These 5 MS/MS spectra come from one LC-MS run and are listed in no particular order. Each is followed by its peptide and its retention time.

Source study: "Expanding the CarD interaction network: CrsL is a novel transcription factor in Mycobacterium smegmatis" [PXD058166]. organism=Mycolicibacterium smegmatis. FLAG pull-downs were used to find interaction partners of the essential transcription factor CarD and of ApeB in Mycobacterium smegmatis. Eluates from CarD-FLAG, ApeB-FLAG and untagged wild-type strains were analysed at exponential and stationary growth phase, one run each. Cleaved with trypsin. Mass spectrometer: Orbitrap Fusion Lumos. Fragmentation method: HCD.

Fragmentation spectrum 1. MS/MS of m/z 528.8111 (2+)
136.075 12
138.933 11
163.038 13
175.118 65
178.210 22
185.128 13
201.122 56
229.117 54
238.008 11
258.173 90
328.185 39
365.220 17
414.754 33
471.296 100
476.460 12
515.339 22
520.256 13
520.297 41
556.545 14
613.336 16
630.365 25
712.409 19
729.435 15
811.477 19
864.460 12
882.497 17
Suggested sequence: DIVVDALRR
Est. probability: 99%
Lower-ranked matches: none
Peak annotations: 471.30 y8²⁺, 258.17 y4²⁺, 175.12 y1, 201.12 a2, 229.12 b2, 520.30 precursor-NH3²⁺, 328.19 b3, 414.75 y7²⁺, 630.37 y5, 515.34 y4, 811.48 y7-NH3, 712.41 y6-NH3, 365.22 y6²⁺, 882.50 b8, 613.34 y5-NH3, 729.44 y6, 185.13 internal AL
Elution time: 32.5 minutes

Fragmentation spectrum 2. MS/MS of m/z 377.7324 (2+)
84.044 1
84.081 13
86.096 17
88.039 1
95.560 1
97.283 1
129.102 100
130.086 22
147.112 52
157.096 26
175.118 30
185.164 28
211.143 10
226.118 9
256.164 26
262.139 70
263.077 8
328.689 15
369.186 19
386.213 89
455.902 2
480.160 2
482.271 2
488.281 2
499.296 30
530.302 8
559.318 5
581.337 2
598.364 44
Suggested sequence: GVVIPNR
Est. probability: 90%
Lower-ranked matches: none
Peak annotations: 129.10 a2, 386.21 y3, 598.36 y5, 499.30 y4, 175.12 y1, 256.16 b3, 157.10 b2, 369.19 y3-NH3, 86.10 imm L/I, 211.14 internal IP, 482.27 y4-NH3, 581.34 y5-NH3
Elution time: 19.0 minutes

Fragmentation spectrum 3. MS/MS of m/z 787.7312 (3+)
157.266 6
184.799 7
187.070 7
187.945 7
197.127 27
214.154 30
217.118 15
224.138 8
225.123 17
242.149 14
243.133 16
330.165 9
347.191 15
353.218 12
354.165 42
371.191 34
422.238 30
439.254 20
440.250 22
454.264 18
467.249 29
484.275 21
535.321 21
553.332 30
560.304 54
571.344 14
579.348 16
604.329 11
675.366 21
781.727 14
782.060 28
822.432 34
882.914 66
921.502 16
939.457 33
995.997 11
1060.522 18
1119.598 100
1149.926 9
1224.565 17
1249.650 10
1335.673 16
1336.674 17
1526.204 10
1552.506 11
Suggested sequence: QIELIGEDGASEPTVFAEKAEK
Est. probability: 99%
Lower-ranked matches: none
Peak annotations: 1119.60 y10, 882.91 y17²⁺, 560.30 y10²⁺, 354.17 b3-NH3, 371.19 b3, 822.43 y7, 939.46 y18²⁺, 214.15 a2, 467.25 b4-NH3, 782.06 precursor-NH3³⁺, 675.37 y6, 484.28 b4, 1060.52 y20²⁺, 225.12 b2-NH3, 1224.57 b12-H2O, 1336.67 y12 isotope, 1335.67 y12, 921.50 y8, 243.13 internal IE, 579.35 b5-H2O, 347.19 y3, 781.73 precursor-H2O³⁺, 242.15 b2, 604.33 y5, 996.00 y19²⁺, 330.17 y3-NH3, 224.14 b2-H2O, 187.07 internal GE
Elution time: 43.8 minutes

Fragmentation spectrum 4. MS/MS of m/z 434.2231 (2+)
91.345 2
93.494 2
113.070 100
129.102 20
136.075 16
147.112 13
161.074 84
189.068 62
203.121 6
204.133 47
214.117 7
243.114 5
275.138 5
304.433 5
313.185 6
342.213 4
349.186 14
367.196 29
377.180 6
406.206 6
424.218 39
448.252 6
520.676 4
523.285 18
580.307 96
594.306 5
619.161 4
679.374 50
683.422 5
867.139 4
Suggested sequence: GMVGVGYGK
Est. probability: 99%
Lower-ranked matches: none
Peak annotations: 580.31 y6, 161.07 a2, 189.07 b2, 679.37 y7, 204.13 y2, 424.22 y4, 367.20 y3, 129.10 y1-H2O, 523.29 y5, 136.08 imm Y, 349.19 y3-H2O, 147.11 y1, 214.12 internal GVG, 313.19 internal VGVG, 377.18 internal GVGY, 406.21 y4-H2O
Elution time: 21.6 minutes

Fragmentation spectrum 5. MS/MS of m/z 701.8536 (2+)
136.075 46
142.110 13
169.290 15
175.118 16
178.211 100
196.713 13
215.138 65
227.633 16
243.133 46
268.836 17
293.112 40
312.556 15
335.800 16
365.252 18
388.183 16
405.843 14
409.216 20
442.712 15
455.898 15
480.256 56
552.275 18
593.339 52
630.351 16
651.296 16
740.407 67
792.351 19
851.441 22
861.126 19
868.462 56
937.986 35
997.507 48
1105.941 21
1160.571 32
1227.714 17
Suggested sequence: EIYEQFIAYAR
Est. probability: 99%
Lower-ranked matches: none
Peak annotations: 740.41 y6, 215.14 a2, 480.26 y4, 868.46 y7, 593.34 y5, 997.51 y8, 136.08 imm Y, 243.13 b2, 293.11 internal YE, 1160.57 y9, 851.44 y7-NH3, 409.22 y3, 792.35 b6-H2O, 175.12 y1, 388.18 b3-H2O
Elution time: 51.6 minutes